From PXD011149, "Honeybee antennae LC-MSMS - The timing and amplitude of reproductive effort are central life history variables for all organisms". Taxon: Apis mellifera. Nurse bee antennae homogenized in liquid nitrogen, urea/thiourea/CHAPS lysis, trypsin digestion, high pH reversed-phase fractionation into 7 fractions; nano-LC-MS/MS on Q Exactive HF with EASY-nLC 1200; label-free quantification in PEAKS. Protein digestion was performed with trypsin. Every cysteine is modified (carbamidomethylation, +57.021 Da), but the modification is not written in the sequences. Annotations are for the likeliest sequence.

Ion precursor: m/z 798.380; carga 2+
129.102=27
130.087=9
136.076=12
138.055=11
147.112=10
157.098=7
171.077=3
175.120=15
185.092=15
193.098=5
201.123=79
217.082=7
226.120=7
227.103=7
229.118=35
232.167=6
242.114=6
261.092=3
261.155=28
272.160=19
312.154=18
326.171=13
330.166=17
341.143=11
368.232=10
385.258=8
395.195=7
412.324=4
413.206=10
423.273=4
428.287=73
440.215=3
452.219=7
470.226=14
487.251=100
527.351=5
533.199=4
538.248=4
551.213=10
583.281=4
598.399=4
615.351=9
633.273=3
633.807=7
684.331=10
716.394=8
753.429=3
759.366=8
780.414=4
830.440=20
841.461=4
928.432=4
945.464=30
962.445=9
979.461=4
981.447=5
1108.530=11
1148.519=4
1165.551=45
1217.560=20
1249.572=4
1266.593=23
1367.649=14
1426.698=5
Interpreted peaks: y1 at 147.11; y2 at 261.16; y4 at 487.25; y5 at 615.35; y6 at 716.39; y7 at 830.44; y8 at 945.46; y9 at 1108.53; y10 at 1165.55; y10^2 at 583.28; y11 at 1266.59; y11^2 at 633.81; y12 at 1367.65; y12^2 at 684.33; b2 at 229.12; b3 at 330.17; y1-H2O at 129.10; y1-NH3 at 130.09; y8-NH3 at 928.43; y10-NH3 at 1148.52; y11-NH3 at 1249.57; b3-H2O at 312.15; b4-H2O at 413.21; b5-H2O at 470.23; a2 at 201.12; internal PE at 227.10; internal PEN at 341.14; immonium Y at 136.08
First choice: DLTTGYDNTKPENK
ID confidence: very strong, 99%
Other candidates: nothing close
Modified residues: none; Calculated monoisotopic mass: 1594.7475 Da; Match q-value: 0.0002; Protein match: Glucose 1,6-bisphosphate synthase isoform X1 (LOC412362, A0A7M7L3U1); Position in protein: 515-528; Protein's organism: Apis mellifera; Measured neutral mass: 1594.745 Da